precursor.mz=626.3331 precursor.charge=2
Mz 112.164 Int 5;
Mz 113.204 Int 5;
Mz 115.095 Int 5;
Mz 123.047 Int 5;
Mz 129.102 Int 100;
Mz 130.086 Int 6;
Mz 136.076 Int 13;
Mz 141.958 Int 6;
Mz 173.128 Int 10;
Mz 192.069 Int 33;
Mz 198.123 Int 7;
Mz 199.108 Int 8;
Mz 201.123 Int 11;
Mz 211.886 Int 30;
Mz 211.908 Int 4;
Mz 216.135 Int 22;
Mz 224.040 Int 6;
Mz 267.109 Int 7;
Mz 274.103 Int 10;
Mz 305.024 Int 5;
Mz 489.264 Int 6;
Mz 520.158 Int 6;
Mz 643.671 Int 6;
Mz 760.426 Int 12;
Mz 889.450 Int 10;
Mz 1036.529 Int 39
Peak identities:
mz,ion
129.102,y1-H2O
130.086,y1-NH3
198.123,b2-H2O
199.108,b2-NH3
216.135,b2
489.264,y4
760.426,y7
889.450,y8
1036.529,y9
Assignment: SKFEASIDNLK - 0.90
PTMs: none
Formula: C55H90N14O19
Calculated monoisotopic mass: 1250.6507 Da
Error: +0.8 ppm
Intensity explained: 56%
Bonds covered: 4 of 10
Source protein: Uncharacterized protein YslB (yslB, P42955)
Location: 3-13
Taxon: Bacillus subtilis
Neutral mass: 1250.652 Da
Residues whose order the peaks leave open: S1-K2, A5-I7, D8-K11

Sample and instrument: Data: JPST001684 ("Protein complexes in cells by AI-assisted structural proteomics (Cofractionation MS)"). Organism(s): Bacillus subtilis subsp. subtilis str. 168. Conditions of this sample: strain: 168. Proteolysis: trypsin. Mass spectrometer: Q Exactive.